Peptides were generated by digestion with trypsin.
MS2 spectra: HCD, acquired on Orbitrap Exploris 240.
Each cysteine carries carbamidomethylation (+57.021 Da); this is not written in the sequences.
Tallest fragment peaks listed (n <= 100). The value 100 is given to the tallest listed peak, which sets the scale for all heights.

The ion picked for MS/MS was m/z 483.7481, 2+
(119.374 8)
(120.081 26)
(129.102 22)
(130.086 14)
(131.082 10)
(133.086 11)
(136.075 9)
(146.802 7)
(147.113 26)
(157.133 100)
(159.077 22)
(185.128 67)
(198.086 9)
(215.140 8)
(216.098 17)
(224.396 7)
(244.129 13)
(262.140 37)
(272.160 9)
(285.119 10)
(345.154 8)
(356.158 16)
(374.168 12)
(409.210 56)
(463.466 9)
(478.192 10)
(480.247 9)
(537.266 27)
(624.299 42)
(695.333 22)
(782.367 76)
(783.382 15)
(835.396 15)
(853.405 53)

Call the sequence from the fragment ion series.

Precursor m/z 483.7481, charge 2+, neutral mass 965.482 Da.

y ions in order from the C-terminus, measured from water plus a proton (19.018):
y1 147.113: +128.095 = K
y2 262.140: +115.027 = D
y3 409.210: +147.070 = F
y4 480.247: +71.037 = A
y5 537.266: +57.019 = G
y6 624.299: +87.033 = S
y7 695.333: +71.034 = A
y8 782.367: +87.034 = S
y9 853.405: +71.038 = A
MH+ - last y ion: 113.08 = L/I

The b series goes from the N-terminus, and its starting value is a proton (1.007):
b2 185.128: +184.121 = a gap that fits A + L/I (order open)
b3 272.160: +87.032 = S

With a calculated mass of 965.482 Da, IASASGAFDK is the matched peptide. The mass differences alone cannot distinguish L from I.

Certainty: confident
Fragment assignments:
imm F: 120.081
y1-18: 129.102
y1-17: 130.086
int. AS-28: 131.082
y1: 147.113
a2: 157.133
int. AS: 159.077
b2: 185.128
int. ASG-18: 198.086
int. ASG: 216.098
y2-18: 244.129
y2: 262.140
b3: 272.160
y3: 409.210
y4: 480.247
y5: 537.266
y6: 624.299
y7: 695.333
y8: 782.367
y9-18: 835.396
y9: 853.405